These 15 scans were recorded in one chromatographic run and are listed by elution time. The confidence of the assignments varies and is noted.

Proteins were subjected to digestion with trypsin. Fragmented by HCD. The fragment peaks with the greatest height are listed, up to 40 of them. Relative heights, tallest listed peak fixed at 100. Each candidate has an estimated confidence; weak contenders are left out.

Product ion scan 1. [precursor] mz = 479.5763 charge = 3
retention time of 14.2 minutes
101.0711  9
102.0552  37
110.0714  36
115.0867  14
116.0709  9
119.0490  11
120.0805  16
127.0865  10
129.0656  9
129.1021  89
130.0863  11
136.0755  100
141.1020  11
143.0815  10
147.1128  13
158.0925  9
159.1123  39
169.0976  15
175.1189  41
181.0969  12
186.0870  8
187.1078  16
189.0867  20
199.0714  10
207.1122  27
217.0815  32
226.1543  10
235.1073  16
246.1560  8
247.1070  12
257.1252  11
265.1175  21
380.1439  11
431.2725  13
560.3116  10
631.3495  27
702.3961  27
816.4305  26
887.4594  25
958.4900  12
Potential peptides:
- VSEYAANAAEK(+57.02)AR 75%
Peak assignments:
mz,ion
102.0552,E immonium
115.0867,AA-CO internal
136.0755,Y immonium
143.0815,AA internal
158.0925,y1-NH3
159.1123,a2
169.0976,b2-H2O
175.1189,y1
186.0870,AN internal
187.1078,b2
189.0867,SE-CO internal
199.0714,SE-H2O internal
207.1122,YA-CO internal
217.0815,SE internal
235.1073,YA internal
246.1560,y2
257.1252,AAN internal
380.1439,SEY internal
431.2725,y3
560.3116,y4
631.3495,y5
702.3961,y6
816.4305,y7
887.4594,y8

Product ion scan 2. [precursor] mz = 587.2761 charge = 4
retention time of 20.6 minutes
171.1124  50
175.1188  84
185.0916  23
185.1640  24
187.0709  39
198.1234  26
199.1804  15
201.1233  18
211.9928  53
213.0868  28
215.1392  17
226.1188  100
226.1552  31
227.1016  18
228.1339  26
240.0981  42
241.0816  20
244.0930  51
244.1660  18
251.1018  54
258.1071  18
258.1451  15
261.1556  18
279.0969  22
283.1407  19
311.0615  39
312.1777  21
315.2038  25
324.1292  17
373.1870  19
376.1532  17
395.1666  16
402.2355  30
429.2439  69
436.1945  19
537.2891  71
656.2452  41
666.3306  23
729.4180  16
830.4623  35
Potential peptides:
- (+57.02)-EHAM(+15.99)NPTPQFTSPDYKPANK 15%
- EH(+57.02)AM(+15.99)NPTPQFTSPDYKPANK 15%
- E(+57.02)HAM(+15.99)NPTPQFTSPDYKPANK 5%
Peak assignments, taking the likeliest candidate:
mz,ion
187.0709,b1
261.1556,y2
324.1292,b2
395.1666,b3
429.2439,y4
656.2452,b5

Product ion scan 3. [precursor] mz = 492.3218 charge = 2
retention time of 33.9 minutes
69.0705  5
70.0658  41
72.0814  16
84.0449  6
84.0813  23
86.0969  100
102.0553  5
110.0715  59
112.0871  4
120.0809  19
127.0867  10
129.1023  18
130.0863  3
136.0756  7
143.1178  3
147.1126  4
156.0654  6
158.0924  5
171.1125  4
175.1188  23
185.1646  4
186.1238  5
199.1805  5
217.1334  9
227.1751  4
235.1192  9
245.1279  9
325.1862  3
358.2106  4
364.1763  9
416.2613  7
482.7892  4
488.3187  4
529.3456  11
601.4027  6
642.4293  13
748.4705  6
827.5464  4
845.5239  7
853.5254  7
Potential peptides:
- IGK(+43.01)LLLQR 85%
Theoretical neutral mass: 982.6287 Da
Order not shown by the fragments: I1-G2, L6-Q7
Peak assignments:
mz,ion
84.0449,Q-NH3 immonium
86.0969,L/I immonium
112.0871,R-NH3 immonium
143.1178,a2
158.0924,y1-NH3
171.1125,b2
175.1188,y1
325.1862,b3-NH3
416.2613,y3
529.3456,y4
642.4293,y5
853.5254,y7-NH3

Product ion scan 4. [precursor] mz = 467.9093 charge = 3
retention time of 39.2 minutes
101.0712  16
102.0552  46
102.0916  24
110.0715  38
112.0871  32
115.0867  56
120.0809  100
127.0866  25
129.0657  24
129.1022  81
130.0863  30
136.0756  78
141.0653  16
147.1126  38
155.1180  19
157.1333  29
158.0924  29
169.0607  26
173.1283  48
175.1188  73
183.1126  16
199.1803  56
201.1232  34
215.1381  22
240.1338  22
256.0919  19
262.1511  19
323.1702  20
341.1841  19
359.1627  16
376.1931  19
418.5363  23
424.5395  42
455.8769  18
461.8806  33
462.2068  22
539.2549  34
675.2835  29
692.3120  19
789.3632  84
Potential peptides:
- EGSLLLPH(+15.99)YNSR 35%
- EGSILLPH(+15.99)YNSR 35%
Peak assignments, taking the likeliest candidate:
mz,ion
102.0552,a1
110.0715,H immonium
112.0871,R-NH3 immonium
136.0756,Y immonium
158.0924,y1-NH3
169.0607,b2-H2O
175.1188,y1
256.0919,b3-H2O
262.1511,y2
376.1931,y3
539.2549,y4
675.2835,y5-NH3
692.3120,y5
789.3632,y6

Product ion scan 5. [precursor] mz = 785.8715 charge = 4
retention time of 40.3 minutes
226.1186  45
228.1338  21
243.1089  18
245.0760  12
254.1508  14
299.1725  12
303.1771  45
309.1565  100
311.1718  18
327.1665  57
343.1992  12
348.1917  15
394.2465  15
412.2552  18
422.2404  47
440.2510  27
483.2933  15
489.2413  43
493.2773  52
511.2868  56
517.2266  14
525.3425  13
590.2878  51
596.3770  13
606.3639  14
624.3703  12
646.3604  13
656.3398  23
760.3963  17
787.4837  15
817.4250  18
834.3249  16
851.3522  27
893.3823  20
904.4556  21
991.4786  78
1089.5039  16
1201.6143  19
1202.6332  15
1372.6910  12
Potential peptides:
- K(+43.01)TDEYGNPVNQVDQHGNPISSGGLTGEAGR 35%
- (+43.01)-KTDEYGNPVNQVDQHGNPISSGGLTGEAGR 5%
Peak assignments, taking the likeliest candidate:
mz,ion
228.1338,GGL internal
303.1771,y3
311.1718,NPV internal
489.2413,y5
517.2266,b4
590.2878,y6
760.3963,y8
817.4250,y9
834.3249,b7-NH3
851.3522,b7
904.4556,y10
991.4786,y11
1201.6143,y13
1372.6910,y15

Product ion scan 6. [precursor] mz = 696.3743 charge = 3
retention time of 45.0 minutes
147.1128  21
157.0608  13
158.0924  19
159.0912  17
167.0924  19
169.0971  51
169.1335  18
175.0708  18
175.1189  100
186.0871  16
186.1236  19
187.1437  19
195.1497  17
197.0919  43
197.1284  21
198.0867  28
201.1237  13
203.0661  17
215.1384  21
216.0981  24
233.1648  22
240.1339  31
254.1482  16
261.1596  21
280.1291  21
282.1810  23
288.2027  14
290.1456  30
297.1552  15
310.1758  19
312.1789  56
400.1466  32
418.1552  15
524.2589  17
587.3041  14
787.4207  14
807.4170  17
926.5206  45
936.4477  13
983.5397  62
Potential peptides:
- DSNTLLFGQKPVTVFAH(+57.02)R 30%
Peak assignments:
mz,ion
158.0924,y1-NH3
175.0708,a2
175.1189,y1
203.0661,b2
400.1466,b4-H2O
418.1552,b4
587.3041,y4
787.4207,y6
983.5397,y8

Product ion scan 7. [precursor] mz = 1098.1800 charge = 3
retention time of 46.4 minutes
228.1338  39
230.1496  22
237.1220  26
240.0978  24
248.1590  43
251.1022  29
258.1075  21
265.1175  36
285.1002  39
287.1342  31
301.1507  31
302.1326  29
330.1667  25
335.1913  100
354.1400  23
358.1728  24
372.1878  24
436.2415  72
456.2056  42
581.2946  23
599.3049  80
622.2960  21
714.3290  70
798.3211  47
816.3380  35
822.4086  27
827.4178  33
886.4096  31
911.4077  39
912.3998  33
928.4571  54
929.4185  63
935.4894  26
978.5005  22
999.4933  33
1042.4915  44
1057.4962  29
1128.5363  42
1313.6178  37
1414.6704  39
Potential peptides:
- HM(+15.99)K(+43.01)EGSSIINSTSVNAYTGQAETLDYTSTK 80%
- H(+15.99)MK(+43.01)EGSSIINSTSVNAYTGQAETLDYTSTK 10%
Peak assignments, taking the likeliest candidate:
mz,ion
228.1338,IN internal
230.1496,y2-H2O
237.1220,YT-CO internal
248.1590,y2
265.1175,YT internal
285.1002,b2
287.1342,TGQ internal
301.1507,K(+43.01)E internal
302.1326,AET internal
330.1667,TLD internal
335.1913,y3
358.1728,K(+43.01)EG internal
372.1878,SVNA internal
436.2415,y4
456.2056,b3
581.2946,y5-H2O
599.3049,y5
622.2960,b11²⁺
714.3290,y6
798.3211,b7-H2O
816.3380,b7
827.4178,y7
911.4077,b8-H2O
912.3998,b8-NH3
928.4571,y8
929.4185,b8
978.5005,b9-CH4SO
1042.4915,b9
1057.4962,y9
1128.5363,y10
1313.6178,y12
1414.6704,y13

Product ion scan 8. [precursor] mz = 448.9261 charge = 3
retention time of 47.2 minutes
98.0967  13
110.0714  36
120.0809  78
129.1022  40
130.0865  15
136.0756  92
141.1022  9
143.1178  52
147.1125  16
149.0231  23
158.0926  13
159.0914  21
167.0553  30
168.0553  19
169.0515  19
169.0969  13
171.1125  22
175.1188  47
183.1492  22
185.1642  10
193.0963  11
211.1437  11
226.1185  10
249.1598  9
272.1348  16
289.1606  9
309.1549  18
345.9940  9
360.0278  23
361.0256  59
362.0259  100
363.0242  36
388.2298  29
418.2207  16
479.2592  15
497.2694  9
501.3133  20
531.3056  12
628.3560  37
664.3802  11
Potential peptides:
- (+57.02)-LPAGTIAYLVNR 70%
Peak assignments:
mz,ion
136.0756,Y immonium
143.1178,a1
158.0926,y1-NH3
171.1125,b1
175.1188,y1
226.1185,PAG internal
272.1348,y2-NH3
289.1606,y2
388.2298,y3
479.2592,b5-H2O
497.2694,b5
501.3133,y4
664.3802,y5

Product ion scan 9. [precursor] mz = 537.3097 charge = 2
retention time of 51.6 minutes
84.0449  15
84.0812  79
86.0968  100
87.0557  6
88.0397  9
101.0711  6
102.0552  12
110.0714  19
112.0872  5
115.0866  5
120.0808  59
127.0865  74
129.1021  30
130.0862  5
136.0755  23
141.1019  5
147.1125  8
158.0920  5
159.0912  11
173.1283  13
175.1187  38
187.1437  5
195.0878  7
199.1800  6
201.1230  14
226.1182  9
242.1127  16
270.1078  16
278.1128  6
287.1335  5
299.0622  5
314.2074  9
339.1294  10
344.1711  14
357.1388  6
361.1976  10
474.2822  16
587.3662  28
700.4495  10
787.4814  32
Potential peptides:
- DK(+43.01)SIILWR 55%
- (+43.01)-DKSIILWR 30%
Peak assignments, taking the likeliest candidate:
mz,ion
86.0968,L/I immonium
88.0397,a1
112.0872,R-NH3 immonium
158.0920,y1-NH3
159.0912,W immonium
175.1187,y1
270.1078,b2-NH3
287.1335,b2
314.2074,SII internal
344.1711,y2-NH3
357.1388,b3-NH3
361.1976,y2
474.2822,y3
587.3662,y4
700.4495,y5
787.4814,y6

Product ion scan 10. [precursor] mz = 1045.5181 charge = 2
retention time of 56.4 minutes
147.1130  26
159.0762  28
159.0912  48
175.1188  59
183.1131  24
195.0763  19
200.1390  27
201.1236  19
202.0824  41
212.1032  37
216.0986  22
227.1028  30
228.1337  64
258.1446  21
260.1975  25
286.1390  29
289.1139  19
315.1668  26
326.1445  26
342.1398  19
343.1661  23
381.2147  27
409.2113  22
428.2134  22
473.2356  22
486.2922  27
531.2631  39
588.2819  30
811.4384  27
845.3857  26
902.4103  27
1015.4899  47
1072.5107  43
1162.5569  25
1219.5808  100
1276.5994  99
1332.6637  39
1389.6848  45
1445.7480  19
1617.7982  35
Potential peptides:
- ASSNLD(+57.02)LLGFGINAENNQR 65%
- ASSNLDLLGFGINAE(+57.02)NNQR 10%
Peak assignments, taking the likeliest candidate:
mz,ion
159.0762,b2
175.1188,y1
289.1139,SSN internal
315.1668,SNL internal
342.1398,b4-H2O
428.2134,INAE internal
473.2356,b5
531.2631,y4
845.3857,y7
1015.4899,y9
1162.5569,y10
1219.5808,y11
1332.6637,y12
1445.7480,y13
1617.7982,y14

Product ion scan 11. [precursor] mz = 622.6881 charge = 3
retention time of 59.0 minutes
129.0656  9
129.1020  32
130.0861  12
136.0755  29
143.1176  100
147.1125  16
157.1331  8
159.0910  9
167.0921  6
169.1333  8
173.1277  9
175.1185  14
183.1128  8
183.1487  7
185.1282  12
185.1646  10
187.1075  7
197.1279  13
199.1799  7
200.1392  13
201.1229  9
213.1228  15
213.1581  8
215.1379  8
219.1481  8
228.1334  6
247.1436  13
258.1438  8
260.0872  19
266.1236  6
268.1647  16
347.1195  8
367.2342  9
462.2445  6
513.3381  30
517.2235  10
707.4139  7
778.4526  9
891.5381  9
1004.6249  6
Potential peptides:
- (+57.02)-LSSGDVFVILAGHPVAVK 20%
- LSSGD(+57.02)VFVILAGHPVAVK 15%
Peak assignments, taking the likeliest candidate:
mz,ion
129.1020,y1-H2O
130.0861,y1-NH3
143.1176,a1
147.1125,y1
258.1438,b2
260.0872,SGD internal
266.1236,AGH internal
268.1647,PVA internal
347.1195,SSGD internal
367.2342,PVAV internal
513.3381,y5
517.2235,b5
707.4139,y7
778.4526,y8
891.5381,y9
1004.6249,y10

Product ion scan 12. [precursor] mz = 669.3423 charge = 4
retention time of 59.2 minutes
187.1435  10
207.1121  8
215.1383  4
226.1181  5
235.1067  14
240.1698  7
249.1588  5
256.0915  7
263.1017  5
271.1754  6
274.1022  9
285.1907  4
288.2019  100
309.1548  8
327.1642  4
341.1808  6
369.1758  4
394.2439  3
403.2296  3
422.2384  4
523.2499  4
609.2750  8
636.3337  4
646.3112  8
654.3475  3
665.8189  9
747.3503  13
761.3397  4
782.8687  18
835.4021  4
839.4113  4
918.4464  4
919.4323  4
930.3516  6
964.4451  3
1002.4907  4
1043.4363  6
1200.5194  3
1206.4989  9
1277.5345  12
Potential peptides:
- GDTIK(+43.01)LPAGTIAYLANRDDNEDLR 40%
Peak assignments:
mz,ion
187.1435,TI-CO internal
207.1121,AY-CO internal
215.1383,TI internal
226.1181,PAG internal
235.1067,AY internal
256.0915,b3-H2O
271.1754,y2-NH3
274.1022,b3
285.1907,IK(+43.01) internal
288.2019,y2
327.1642,PAGT internal
369.1758,b4-H2O
403.2296,y3
609.2750,y10²⁺
646.3112,y5
654.3475,b6-NH3
665.8189,y11²⁺
747.3503,y12²⁺
761.3397,y6
782.8687,y13²⁺
839.4113,y14²⁺
918.4464,y16²⁺
1002.4907,y18²⁺
1200.5194,y10-NH3

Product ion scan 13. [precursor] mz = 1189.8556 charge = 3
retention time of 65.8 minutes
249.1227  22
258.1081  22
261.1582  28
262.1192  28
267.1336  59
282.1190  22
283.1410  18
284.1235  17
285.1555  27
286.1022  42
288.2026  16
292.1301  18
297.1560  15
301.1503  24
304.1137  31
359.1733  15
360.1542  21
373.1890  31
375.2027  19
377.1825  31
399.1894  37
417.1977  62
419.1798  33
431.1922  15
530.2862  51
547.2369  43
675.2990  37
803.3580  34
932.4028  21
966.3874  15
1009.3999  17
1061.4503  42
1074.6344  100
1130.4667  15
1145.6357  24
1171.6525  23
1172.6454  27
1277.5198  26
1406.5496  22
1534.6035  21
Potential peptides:
- SGHHQQQEESEEQNEGNSVLSGFSSEFLAQTF 90%
Theoretical neutral mass: 3566.5458 Da
Order not shown by the fragments: S1-H3, S10-E11, N14-Q30, T31-F32
Peak assignments:
mz,ion
249.1227,y2-H2O
267.1336,y2
282.1190,b3
283.1410,NSV-H2O internal
286.1022,SSE-H2O internal
292.1301,SGF internal
301.1503,NSV internal
304.1137,SSE internal
377.1825,y3-H2O
419.1798,b4
547.2369,b5
675.2990,b6
803.3580,b7
932.4028,b8
966.3874,b17-NH3²⁺
1009.3999,b18-H2O²⁺
1061.4503,b9
1130.4667,b10-H2O
1277.5198,b11
1406.5496,b12
1534.6035,b13

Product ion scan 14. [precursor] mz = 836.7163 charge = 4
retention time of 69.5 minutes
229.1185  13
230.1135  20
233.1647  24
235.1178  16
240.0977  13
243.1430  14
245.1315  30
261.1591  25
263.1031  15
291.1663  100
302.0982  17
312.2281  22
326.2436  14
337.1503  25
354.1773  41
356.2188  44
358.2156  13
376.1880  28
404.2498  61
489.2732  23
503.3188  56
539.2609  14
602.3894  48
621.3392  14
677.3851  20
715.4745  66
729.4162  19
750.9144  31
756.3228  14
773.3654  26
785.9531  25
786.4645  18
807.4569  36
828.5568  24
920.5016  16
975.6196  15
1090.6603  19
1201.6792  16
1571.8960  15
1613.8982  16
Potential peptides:
- LLEYK(+43.01)SKPHTIFLPQQTDADFILVVLSGK 25%
- LLEYKSK(+43.01)PHTIFLPQQTDADFILVVLSGK 10%
Peak assignments, taking the likeliest candidate:
mz,ion
230.1135,QT internal
233.1647,IF-CO internal
235.1178,PH internal
261.1591,IF internal
263.1031,DF internal
291.1663,y3
302.0982,DAD internal
312.2281,LVV internal
326.2436,ILV internal
354.1773,PQQ internal
356.2188,b3
358.2156,FLP internal
376.1880,DFI internal
404.2498,y4
489.2732,DFIL internal
503.3188,y5
602.3894,y6
677.3851,b11²⁺
715.4745,y7
750.9144,b12²⁺
807.4569,b13²⁺
828.5568,y8
975.6196,y9
1090.6603,y10
1613.8982,b13

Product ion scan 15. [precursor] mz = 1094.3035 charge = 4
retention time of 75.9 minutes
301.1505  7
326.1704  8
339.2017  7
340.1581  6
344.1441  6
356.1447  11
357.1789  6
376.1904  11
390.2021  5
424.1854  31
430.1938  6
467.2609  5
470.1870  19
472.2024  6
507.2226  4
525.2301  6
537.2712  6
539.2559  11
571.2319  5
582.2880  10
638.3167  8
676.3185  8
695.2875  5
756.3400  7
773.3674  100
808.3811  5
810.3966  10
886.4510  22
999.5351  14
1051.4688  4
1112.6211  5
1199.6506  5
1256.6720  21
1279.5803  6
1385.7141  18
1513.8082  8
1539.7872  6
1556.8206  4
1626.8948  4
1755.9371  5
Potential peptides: not identified